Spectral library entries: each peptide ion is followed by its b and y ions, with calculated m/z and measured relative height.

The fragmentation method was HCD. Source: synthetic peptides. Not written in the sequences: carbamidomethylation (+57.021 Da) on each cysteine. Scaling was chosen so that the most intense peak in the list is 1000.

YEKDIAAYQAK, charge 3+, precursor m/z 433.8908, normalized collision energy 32
147.113/201 = y(1)
211.108/2 = b(3)^2+
218.150/610 = y(2)
255.140/77 = y(4)^2+
268.621/86 = b(4)^2+
290.658/36 = y(5)^2+
293.113/206 = b(2)
326.177/6 = y(6)^2+
346.208/378 = y(3)
360.682/11 = b(6)^2+
396.200/5 = b(7)^2+
421.208/70 = b(3)
504.280/53 = y(9)^2+
509.272/827 = y(4)
536.235/531 = b(4)
568.801/8 = y(10)^2+
580.309/1000 = y(5)
649.319/193 = b(5)
651.346/331 = y(6)
720.356/84 = b(6)
764.430/45 = y(7)
791.393/29 = b(7)
879.457/72 = y(8)
954.457/4 = b(8)

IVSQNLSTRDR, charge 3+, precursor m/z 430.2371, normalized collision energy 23
175.119/11 = y(1)
213.160/81 = b(2)
300.192/3 = b(3)
317.667/2 = y(5)^2+
374.209/3 = y(6)^2+
431.230/13 = y(7)^2+
495.260/19 = y(8)^2+
538.776/1000 = y(9)^2+
542.293/1 = b(5)
588.310/211 = y(10)^2+

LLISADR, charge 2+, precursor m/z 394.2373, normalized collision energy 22
175.119/26 = y(1)
227.175/389 = b(2)
281.153/72 = y(5)^2+
290.146/7 = y(2)
337.695/15 = y(6)^2+
340.259/22 = b(3)
361.183/47 = y(3)
427.292/5 = b(4)
448.215/378 = y(4)
561.299/1000 = y(5)
674.383/111 = y(6)

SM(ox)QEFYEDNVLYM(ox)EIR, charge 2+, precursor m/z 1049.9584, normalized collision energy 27
175.119/313 = y(1)
235.075/288 = b(2)
288.203/169 = y(2)
363.133/298 = b(3)
417.246/291 = y(3)
492.176/721 = b(4)
564.281/584 = y(4)
639.244/490 = b(5)
727.344/1000 = y(5)
802.308/275 = b(6)
840.428/920 = y(6)
931.350/82 = b(7)
932.925/211 = y(14)^2+
939.497/256 = y(7)
1053.540/339 = y(8)
1168.567/449 = y(9)
1259.489/292 = b(10)
1297.609/693 = y(10)
1372.573/65 = b(11)
1460.673/718 = y(11)
1607.741/256 = y(12)

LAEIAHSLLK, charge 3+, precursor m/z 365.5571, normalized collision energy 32
147.113/860 = y(1)
185.128/380 = b(2)
260.197/357 = y(2)
299.190/344 = y(5)^2+
314.171/226 = b(3)
318.179/10 = b(6)^2+
334.708/284 = y(6)^2+
373.281/180 = y(3)
391.250/136 = y(7)^2+
455.771/44 = y(8)^2+
460.313/709 = y(4)
491.290/68 = y(9)^2+
597.372/549 = y(5)
668.409/1000 = y(6)
722.383/116 = b(7)
781.493/355 = y(7)
835.467/31 = b(8)
910.536/39 = y(8)

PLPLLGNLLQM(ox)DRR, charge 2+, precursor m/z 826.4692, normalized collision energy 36
175.119/810 = y(1)
211.144/1000 = b(2)
308.197/190 = b(3)
331.220/938 = y(2)
421.281/291 = b(4)
534.365/91 = b(5)
705.429/46 = b(7)
721.401/521 = y(12)^2+
777.943/69 = y(13)^2+

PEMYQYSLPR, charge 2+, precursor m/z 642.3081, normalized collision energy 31
175.119/65 = y(1)
227.103/993 = b(2)
272.172/220 = y(2)
358.143/399 = b(3)
382.208/8 = y(6)^2+
385.256/81 = y(3)
472.288/255 = y(4)
521.206/68 = b(4)
635.351/521 = y(5)
649.265/61 = b(5)
763.410/559 = y(6)
812.328/12 = b(6)
926.473/736 = y(7)
1057.514/1000 = y(8)
1186.556/424 = y(9)

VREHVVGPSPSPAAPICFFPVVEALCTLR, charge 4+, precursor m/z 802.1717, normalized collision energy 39
175.119/283 = y(1)
288.203/74 = y(2)
311.177/41 = b(5)^2+
360.711/28 = b(6)^2+
385.219/25 = b(3)
438.570/21 = b(13)^3+
462.249/49 = b(14)^3+
481.260/93 = y(8)^2+
481.264/93 = b(9)^2+
494.600/60 = b(15)^3+
522.278/130 = b(4)
549.281/224 = y(4)
573.307/329 = b(11)^2+
579.321/87 = y(10)^2+
621.347/204 = b(5)
621.833/77 = b(12)^2+
652.855/20 = y(11)^2+
657.352/529 = b(13)^2+
662.365/194 = y(5)
692.870/1000 = b(14)^2+
720.415/362 = b(6)
733.403/358 = y(6)
741.397/186 = b(15)^2+
777.437/114 = b(7)
797.939/112 = b(16)^2+
862.445/401 = y(7)
877.954/141 = b(17)^2+
951.488/87 = b(18)^2+
961.514/586 = y(8)
961.521/586 = b(9)
1025.022/52 = b(19)^2+
1060.582/152 = y(9)
1145.606/141 = b(11)
1157.635/978 = y(10)
1172.617/30 = b(22)^2+
1304.703/75 = y(11)
1313.696/68 = b(13)
1384.733/286 = b(14)
1451.771/34 = y(12)
1611.802/27 = y(13)

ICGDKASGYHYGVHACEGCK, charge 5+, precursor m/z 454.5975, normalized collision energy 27
147.113/481 = y(1)
274.122/174 = b(2)
307.143/280 = y(2)
327.123/237 = y(5)^2+
362.641/182 = y(6)^2+
364.165/445 = y(3)
431.171/299 = y(7)^2+
439.854/746 = y(11)^3+
493.208/397 = y(4)
509.216/380 = y(9)^2+
513.215/254 = y(13)^3+
542.226/729 = y(14)^3+
565.905/480 = y(15)^3+
590.747/1000 = y(10)^2+
653.238/414 = y(5)
659.277/420 = y(11)^2+
665.953/194 = y(18)^3+
724.275/398 = y(6)

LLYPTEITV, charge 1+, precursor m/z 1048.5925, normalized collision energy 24
227.175/15 = b(2)
390.239/26 = b(3)
461.261/10 = y(4)
487.292/14 = b(4)
562.308/6 = y(5)
588.339/31 = b(5)
659.361/1000 = y(6)
717.382/374 = b(6)
822.424/412 = y(7)
830.466/760 = b(7)
931.513/244 = b(8)

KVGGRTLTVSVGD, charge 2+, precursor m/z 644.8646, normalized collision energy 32
134.045/115 = y(1)
191.066/394 = y(2)
228.171/91 = b(2)
285.192/14 = b(3)
290.135/196 = y(3)
356.727/15 = b(7)^2+
377.167/113 = y(4)
407.251/113 = b(8)^2+
456.785/292 = b(9)^2+
476.235/29 = y(5)
498.315/28 = b(5)
500.301/1000 = b(10)^2+
549.835/455 = b(11)^2+
577.283/14 = y(6)
578.346/194 = b(12)^2+
599.362/23 = b(6)
712.446/78 = b(7)
813.494/85 = b(8)
912.562/329 = b(9)
947.516/13 = y(9)
999.595/353 = b(10)
1004.537/26 = y(10)
1061.559/509 = y(11)
1098.663/111 = b(11)
1155.684/12 = b(12)
1160.627/266 = y(12)

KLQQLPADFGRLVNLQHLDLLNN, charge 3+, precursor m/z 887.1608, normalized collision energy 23
133.061/363 = y(1)
247.104/373 = y(2)
360.188/280 = y(3)
473.272/209 = y(4)
611.388/361 = b(5)
701.383/220 = y(6)
733.928/234 = b(13)^2+
838.442/408 = y(7)
883.489/937 = y(15)^2+
894.504/546 = b(8)
911.520/806 = b(16)^2+
966.500/245 = y(8)
980.050/641 = b(17)^2+
1025.047/1000 = y(18)^2+
1036.592/232 = b(18)^2+
1081.589/273 = y(19)^2+
1094.105/414 = b(19)^2+
1145.619/264 = y(20)^2+
1150.647/405 = b(20)^2+
1207.189/347 = b(21)^2+
1266.190/251 = y(22)^2+

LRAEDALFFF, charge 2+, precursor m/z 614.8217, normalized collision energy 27
166.086/163 = y(1)
313.155/443 = y(2)
385.214/25 = b(7)^2+
458.748/44 = b(8)^2+
460.223/27 = y(3)
585.299/40 = b(5)
656.336/73 = b(6)
769.420/407 = b(7)
916.489/1000 = b(8)
1063.557/149 = b(9)